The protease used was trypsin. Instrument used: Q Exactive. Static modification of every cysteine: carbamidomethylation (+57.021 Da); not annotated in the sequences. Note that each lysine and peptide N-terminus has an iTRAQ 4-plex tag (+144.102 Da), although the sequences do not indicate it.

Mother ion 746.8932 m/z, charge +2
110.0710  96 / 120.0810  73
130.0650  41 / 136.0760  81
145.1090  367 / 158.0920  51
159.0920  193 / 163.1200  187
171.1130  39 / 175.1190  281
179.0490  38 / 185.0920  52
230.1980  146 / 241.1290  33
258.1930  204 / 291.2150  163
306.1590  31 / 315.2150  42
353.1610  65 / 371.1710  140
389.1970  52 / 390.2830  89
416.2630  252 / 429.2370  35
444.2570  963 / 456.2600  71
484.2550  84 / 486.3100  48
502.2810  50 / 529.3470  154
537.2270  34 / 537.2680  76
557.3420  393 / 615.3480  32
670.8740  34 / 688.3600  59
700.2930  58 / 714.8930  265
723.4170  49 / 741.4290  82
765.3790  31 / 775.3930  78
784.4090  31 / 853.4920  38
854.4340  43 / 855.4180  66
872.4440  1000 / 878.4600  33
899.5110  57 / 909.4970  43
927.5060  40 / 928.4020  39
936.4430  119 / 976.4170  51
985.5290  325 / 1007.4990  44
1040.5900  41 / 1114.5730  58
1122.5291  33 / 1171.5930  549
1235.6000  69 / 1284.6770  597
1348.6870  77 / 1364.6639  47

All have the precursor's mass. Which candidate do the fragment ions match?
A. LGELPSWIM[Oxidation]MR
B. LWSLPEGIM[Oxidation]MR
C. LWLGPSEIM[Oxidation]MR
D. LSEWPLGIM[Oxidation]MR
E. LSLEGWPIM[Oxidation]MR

Answer: A (LGELPSWIM[Oxidation]MR). Matches among the b and y ions: 11 for A, 7 for B, 7 for C, 6 for D and 6 for E.

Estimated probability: 95%
Alternative assignments: LGELPSWIMM[Oxidation]R, probability 5%
Annotation (top candidate): 872.44 [y7-CH4SO] | 444.26 [b3] | 1171.59 [y10-CH4SO] | 557.34 [b4] | 145.11 [whole tag] | 985.53 [y8-CH4SO] | 175.12 [y1] | 714.89 [precursor-CH4SO²⁺] | 416.26 [a3] | 258.19 [b1] | 159.09 [imm. W] | 529.35 [a4] | 230.20 [a1] | 371.17 [int(PSW)] | 936.44 [y7] | 484.26 [int(LPSW)] | 741.43 [b6] | 775.39 [y6-CH4SO] | 1235.60 [y10] | 353.16 [int(PSW-H2O)] | 688.36 [y5-CH4SO] | 1114.57 [y9-CH4SO] | 899.51 [a7] | 389.20 [y3-CH4SO] | 158.09 [y1-NH3] | 502.28 [y4-CH4SO] | 723.42 [b6-H2O] | 909.50 [b7-H2O] | 315.22 [b2] | 1040.59 [b8] | 927.51 [b7] | 306.16 [y2]